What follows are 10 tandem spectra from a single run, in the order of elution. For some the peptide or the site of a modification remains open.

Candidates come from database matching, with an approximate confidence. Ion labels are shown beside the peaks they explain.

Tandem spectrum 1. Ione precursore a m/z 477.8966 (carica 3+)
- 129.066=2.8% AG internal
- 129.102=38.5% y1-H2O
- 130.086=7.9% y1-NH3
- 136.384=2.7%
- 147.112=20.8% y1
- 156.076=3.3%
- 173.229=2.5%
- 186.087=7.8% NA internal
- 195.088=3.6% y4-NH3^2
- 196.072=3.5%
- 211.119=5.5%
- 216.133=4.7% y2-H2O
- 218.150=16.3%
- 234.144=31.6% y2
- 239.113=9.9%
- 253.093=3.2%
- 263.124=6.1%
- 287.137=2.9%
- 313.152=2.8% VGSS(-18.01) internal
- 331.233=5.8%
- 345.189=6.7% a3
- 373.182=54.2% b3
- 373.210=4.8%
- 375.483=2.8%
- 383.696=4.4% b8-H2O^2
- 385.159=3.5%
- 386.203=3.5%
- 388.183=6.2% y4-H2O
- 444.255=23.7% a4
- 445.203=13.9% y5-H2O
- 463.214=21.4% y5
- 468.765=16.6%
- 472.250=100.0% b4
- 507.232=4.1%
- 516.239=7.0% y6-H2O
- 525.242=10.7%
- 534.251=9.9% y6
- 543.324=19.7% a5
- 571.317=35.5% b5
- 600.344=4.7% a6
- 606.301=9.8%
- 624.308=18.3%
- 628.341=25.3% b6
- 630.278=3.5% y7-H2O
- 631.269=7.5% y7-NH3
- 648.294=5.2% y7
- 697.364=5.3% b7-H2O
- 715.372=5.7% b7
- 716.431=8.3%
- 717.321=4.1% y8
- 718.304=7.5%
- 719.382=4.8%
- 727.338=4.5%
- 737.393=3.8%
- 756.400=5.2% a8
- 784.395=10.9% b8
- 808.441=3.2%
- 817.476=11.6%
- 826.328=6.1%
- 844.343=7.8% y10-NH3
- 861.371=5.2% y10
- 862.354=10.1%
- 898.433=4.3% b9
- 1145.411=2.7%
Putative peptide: RSEVVGSS(-18.01)NAGGDSK
Confidence in the match: strong
Neutral mass: 1430.668 Da
Order not shown by the fragments: R1-E3, G11-D13

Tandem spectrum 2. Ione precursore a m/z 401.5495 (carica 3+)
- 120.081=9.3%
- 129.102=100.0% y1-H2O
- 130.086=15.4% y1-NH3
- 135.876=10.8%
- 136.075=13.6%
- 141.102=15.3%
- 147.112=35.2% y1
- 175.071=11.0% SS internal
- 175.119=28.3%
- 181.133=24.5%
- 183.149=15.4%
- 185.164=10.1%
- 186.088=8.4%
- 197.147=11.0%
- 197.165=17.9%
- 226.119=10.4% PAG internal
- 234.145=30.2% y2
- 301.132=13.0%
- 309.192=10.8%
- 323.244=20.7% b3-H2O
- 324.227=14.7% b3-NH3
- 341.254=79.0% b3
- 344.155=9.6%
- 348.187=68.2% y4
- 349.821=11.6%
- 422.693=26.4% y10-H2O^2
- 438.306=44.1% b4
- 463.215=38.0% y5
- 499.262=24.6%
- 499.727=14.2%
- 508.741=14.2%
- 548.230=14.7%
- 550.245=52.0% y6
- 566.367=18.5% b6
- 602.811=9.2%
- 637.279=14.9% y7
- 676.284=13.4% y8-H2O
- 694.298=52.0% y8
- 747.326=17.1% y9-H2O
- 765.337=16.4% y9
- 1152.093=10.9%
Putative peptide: KVIPAGSSDGGSK
Confidence in the match: very strong
Neutral mass: 1201.627 Da
Order not shown by the fragments: K1-I3

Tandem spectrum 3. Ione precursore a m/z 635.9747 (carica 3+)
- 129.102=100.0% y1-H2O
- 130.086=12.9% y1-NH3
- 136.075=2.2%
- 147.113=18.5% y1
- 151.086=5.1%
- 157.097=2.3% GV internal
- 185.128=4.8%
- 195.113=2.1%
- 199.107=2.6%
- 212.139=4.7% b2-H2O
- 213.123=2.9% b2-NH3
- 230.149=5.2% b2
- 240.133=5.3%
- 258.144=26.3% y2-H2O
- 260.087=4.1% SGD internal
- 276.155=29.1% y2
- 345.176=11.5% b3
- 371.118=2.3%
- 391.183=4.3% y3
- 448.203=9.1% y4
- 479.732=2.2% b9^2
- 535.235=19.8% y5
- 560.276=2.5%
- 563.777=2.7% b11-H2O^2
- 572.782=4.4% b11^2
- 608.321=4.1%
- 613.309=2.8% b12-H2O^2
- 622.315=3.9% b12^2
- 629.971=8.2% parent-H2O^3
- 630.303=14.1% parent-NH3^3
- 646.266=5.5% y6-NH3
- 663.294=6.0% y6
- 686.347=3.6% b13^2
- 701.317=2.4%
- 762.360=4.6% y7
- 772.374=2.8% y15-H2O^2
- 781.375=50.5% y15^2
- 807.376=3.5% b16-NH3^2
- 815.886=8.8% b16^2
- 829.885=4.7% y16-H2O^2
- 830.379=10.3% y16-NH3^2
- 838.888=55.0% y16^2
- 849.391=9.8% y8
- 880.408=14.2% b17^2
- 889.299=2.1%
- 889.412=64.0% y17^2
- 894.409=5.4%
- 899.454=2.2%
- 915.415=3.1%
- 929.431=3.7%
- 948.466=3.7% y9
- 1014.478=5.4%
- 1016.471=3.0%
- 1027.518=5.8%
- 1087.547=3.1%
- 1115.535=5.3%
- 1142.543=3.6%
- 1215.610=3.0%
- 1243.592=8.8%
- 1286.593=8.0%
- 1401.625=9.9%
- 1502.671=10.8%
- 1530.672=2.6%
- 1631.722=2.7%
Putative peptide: KTN(+0.98)GGVRDEVSVQSGDEK
Confidence in the match: very strong
Neutral mass: 1904.902 Da
Order not shown by the fragments: G4-E9

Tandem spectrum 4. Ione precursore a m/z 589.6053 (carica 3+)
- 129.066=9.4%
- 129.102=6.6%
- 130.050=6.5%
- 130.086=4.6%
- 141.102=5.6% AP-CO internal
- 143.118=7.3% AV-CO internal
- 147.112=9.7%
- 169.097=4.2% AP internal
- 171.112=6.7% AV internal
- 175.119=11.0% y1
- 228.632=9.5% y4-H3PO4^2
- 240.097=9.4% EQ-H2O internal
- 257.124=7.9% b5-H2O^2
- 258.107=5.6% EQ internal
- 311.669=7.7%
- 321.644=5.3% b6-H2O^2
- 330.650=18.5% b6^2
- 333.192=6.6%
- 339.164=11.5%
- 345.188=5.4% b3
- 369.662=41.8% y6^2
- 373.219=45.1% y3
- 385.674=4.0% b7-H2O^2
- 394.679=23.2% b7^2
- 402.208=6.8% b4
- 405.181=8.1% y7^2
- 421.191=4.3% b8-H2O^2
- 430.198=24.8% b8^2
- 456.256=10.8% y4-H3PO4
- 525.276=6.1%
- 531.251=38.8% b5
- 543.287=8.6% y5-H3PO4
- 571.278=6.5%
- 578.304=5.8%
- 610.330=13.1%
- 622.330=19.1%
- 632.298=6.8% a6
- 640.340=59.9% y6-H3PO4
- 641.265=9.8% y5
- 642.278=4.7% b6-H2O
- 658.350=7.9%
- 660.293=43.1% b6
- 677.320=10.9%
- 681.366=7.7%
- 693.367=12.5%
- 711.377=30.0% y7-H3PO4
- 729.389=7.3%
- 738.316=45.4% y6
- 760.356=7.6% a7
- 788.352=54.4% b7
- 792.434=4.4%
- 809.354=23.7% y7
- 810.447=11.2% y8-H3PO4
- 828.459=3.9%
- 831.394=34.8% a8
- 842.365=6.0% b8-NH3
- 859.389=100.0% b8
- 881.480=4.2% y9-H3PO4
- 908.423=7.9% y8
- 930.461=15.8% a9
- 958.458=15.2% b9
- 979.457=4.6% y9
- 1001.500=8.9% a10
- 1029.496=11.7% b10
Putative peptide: RSTGEEQAVAPST(+79.97)PTR
Confidence in the match: strong
Other contenders: RSTGEEQAVAPS(+79.97)TPTR - very weak
The site of the modification is ambiguous.
Neutral mass: 1765.794 Da
Order not shown by the fragments: R1-T3, S12-T13, P14-T15

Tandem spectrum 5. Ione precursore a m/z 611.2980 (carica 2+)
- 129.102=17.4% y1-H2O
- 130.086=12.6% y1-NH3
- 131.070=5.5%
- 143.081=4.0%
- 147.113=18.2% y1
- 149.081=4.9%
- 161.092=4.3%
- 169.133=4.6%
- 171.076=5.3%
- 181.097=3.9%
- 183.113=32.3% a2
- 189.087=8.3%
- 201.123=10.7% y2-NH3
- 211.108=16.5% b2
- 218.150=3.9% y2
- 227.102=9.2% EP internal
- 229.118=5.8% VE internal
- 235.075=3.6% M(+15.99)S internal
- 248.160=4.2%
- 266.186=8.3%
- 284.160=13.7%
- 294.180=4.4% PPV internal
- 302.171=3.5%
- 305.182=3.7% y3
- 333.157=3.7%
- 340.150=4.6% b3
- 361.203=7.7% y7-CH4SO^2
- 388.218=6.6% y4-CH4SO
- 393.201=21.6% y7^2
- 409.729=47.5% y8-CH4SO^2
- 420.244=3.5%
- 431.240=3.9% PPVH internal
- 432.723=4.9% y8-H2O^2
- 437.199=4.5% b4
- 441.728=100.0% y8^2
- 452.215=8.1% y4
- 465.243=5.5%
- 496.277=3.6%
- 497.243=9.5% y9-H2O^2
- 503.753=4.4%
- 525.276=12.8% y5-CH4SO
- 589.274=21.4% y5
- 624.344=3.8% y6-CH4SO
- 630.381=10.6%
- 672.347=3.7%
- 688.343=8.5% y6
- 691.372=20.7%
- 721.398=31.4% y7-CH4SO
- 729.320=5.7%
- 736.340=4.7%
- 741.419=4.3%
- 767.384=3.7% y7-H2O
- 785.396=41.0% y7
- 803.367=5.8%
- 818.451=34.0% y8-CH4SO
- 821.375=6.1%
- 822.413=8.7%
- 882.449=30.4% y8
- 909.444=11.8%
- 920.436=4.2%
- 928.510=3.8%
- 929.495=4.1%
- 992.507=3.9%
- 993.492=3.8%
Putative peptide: Q(-17.03)VEPPVHM(+15.99)SAK
Confidence in the match: moderate
Neutral mass: 1220.581 Da

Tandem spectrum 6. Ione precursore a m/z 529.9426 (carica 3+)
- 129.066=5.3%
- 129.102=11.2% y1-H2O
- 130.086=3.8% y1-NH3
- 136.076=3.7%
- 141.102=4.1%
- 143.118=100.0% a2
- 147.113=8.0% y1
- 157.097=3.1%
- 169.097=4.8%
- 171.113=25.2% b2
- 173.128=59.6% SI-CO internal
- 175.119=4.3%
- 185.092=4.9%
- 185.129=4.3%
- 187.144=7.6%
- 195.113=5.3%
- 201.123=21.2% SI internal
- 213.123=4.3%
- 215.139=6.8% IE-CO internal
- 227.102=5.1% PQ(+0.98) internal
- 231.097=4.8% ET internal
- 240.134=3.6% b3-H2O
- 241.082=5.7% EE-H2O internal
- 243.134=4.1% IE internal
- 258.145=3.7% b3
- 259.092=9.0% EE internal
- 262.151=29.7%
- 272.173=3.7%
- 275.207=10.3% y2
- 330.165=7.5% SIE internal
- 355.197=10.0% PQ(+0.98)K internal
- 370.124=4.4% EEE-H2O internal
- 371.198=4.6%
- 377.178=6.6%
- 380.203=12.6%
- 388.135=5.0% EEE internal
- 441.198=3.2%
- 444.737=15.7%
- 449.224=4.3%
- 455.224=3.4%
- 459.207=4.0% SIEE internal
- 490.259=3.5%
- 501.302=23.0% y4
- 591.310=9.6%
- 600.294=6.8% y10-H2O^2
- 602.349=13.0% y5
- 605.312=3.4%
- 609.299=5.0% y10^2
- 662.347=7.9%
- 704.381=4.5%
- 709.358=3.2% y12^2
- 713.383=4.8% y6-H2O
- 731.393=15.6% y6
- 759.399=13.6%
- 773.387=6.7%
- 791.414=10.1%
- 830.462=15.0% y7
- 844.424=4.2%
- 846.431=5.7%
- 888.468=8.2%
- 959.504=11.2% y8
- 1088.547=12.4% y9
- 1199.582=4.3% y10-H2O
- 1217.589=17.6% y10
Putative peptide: AVSIEEEVETPQ(+0.98)KK
Confidence in the match: strong
Neutral mass: 1586.806 Da
Order not shown by the fragments: A1-V2, P11-Q12

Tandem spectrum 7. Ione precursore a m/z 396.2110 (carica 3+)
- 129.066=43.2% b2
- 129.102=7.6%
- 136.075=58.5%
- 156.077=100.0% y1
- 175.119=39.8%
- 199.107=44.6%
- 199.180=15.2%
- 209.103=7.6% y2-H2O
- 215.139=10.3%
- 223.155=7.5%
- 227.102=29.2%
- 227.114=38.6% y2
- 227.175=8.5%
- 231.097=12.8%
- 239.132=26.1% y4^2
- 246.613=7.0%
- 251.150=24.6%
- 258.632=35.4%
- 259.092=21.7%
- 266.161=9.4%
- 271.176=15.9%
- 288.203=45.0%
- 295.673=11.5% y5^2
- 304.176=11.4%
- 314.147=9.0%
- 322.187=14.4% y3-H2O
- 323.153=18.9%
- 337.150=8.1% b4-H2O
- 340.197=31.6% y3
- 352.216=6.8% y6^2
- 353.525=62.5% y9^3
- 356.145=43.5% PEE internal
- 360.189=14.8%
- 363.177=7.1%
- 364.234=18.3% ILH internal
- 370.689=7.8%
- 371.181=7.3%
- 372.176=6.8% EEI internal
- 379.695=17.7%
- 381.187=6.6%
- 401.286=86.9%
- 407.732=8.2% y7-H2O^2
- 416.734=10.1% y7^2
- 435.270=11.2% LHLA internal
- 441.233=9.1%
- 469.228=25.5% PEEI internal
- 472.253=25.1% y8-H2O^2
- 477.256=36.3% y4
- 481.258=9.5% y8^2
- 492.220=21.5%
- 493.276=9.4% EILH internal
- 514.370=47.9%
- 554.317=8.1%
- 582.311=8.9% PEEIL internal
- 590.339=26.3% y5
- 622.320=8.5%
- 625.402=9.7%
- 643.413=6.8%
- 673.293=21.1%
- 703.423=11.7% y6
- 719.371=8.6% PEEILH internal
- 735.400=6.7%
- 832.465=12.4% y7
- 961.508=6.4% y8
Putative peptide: GAPEEILHLAH
Confidence in the match: very strong
Neutral mass: 1185.611 Da
Order not shown by the fragments: G1-A2

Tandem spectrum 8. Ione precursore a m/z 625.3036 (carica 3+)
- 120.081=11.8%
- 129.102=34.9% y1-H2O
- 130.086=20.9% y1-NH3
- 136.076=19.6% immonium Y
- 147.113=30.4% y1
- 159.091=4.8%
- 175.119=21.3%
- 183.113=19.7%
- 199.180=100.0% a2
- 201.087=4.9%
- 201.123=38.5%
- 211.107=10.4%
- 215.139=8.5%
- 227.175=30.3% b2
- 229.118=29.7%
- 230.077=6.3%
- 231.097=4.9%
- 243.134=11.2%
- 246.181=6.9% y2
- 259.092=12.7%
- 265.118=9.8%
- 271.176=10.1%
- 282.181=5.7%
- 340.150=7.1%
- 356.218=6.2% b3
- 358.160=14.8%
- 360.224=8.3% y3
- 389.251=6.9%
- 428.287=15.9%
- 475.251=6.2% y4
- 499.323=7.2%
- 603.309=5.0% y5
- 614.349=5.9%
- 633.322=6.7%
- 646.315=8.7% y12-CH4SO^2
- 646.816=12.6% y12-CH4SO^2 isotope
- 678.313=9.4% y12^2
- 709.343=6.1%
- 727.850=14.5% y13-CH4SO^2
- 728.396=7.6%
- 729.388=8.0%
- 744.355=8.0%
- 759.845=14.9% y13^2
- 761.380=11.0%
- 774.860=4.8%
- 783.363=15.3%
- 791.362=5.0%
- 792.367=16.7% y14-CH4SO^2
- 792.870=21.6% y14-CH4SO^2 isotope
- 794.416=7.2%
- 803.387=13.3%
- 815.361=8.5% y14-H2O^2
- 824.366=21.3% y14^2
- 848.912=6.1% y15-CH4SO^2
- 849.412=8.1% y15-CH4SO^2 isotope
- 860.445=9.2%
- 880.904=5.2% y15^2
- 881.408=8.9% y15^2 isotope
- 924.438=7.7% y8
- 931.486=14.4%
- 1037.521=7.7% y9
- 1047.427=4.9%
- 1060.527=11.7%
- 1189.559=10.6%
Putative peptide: LLEYGNM(+15.99)LVAEQDNVK + a sodium ion in place of a proton (+21.982 Da) (site open)
Confidence in the match: strong
Neutral mass: 1872.889 Da

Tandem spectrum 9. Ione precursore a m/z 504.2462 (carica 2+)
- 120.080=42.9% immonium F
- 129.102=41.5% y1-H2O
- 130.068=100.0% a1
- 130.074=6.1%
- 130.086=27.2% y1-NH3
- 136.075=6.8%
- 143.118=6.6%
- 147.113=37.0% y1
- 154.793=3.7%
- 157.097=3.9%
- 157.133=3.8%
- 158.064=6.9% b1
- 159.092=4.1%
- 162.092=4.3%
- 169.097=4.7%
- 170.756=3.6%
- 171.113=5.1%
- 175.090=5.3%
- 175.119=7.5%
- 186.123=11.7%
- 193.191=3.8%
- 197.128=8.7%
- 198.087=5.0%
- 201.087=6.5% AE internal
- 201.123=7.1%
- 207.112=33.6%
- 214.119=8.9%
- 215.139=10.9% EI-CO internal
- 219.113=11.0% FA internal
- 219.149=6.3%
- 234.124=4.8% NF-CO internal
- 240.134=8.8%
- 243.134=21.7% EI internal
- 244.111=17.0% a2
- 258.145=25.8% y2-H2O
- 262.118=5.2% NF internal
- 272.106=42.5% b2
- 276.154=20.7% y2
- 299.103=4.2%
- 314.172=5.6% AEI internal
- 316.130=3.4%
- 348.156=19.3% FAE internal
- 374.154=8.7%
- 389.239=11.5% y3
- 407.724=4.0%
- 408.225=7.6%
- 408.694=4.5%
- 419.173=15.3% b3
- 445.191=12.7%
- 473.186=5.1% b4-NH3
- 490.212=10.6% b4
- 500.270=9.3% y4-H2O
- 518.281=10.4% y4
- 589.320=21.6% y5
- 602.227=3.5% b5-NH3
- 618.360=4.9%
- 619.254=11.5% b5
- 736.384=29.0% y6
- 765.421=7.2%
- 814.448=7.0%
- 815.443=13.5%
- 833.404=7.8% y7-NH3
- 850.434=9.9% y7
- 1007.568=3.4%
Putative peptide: (+26.02)-MNFAEIEK
Confidence in the match: strong
Neutral mass: 1006.478 Da
Order not shown by the fragments: none

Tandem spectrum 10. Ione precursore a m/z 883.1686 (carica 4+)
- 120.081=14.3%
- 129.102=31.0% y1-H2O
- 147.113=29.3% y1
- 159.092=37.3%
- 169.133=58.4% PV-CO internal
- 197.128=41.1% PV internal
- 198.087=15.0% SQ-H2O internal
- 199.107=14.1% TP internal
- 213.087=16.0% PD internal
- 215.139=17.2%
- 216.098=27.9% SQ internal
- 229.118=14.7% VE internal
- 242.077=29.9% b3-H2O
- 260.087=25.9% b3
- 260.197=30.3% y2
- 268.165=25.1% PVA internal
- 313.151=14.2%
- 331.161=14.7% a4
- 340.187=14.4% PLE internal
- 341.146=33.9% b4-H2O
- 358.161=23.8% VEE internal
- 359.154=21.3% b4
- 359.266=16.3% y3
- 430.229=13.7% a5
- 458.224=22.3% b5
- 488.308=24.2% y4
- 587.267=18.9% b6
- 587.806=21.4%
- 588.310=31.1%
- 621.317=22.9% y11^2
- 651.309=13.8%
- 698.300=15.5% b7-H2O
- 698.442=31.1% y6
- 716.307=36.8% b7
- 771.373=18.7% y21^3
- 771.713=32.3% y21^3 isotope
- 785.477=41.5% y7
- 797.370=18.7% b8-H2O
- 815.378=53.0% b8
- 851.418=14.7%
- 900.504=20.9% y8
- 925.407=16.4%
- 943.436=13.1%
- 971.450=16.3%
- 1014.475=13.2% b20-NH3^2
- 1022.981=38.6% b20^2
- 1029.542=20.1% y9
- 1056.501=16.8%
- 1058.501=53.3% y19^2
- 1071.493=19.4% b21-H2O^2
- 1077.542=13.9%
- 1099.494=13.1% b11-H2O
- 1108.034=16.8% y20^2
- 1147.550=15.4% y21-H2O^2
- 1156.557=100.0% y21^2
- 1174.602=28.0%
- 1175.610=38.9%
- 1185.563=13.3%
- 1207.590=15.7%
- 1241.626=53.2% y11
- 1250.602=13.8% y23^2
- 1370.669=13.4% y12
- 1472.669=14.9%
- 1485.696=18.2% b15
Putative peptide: N(+0.98)GSVVEEVSQSTPVASQESKDEPDEDSPLEVLK
Confidence in the match: very strong
Neutral mass: 3528.645 Da
Order not shown by the fragments: N1-S3, S9-Q10, S11-T12, S16-K20, P23-D24, P28-L29

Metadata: Sample species: Marchantia polymorpha. For digestion, trypsin was used. Peptides were fragmented with HCD and the spectra were recorded on Orbitrap Exploris 480.